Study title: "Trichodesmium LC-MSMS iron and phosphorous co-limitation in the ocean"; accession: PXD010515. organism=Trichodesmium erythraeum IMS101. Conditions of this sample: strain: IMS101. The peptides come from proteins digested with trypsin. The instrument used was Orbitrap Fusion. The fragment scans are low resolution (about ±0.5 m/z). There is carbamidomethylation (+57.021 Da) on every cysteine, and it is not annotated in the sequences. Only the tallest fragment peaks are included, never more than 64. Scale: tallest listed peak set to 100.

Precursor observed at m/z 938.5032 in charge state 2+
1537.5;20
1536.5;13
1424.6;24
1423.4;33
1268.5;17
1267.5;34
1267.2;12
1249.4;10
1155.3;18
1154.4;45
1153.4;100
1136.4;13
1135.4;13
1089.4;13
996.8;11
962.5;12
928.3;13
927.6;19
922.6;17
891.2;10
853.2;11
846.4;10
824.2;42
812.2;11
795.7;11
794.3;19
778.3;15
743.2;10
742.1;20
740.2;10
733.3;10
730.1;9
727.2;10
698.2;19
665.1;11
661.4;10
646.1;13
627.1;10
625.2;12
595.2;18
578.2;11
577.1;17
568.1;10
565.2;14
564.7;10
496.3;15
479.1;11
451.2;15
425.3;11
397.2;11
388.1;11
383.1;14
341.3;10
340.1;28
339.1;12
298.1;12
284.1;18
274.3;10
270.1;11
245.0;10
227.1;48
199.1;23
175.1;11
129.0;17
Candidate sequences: {"LLLLGVNPQGEFSGFER": "very high, 99%"}
Molecular formula: C86H134N22O25
Precursor mass error: +1.5 ppm
Explained intensity: 45%
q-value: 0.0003
Source protein: Conserved hypothetical protein CHP03032 domain-containing protein (Tery_0317, Q119N2)
Order not fixed by the main ion series: G5-V6, P8-Q9, G10-F12, S13-G14, F15-E16
Annotated peaks: {"y_10": 1153.4, "b_2": 227.1, "y_10 M+1": 1154.4, "y_11": 1267.5, "y_13": 1423.4, "b_3": 340.1, "y_13 M+1": 1424.6, "a_2": 199.1, "y_5": 595.2, "y_11 M+1": 1268.5, "y_10^2 or y_5-18": 577.1, "y_3": 451.2, "y_8": 928.3, "y_10-17": 1136.4, "y_10-18": 1135.4, "y_14": 1536.5, "a_4": 425.3, "y_1": 175.1, "y_11-18": 1249.4}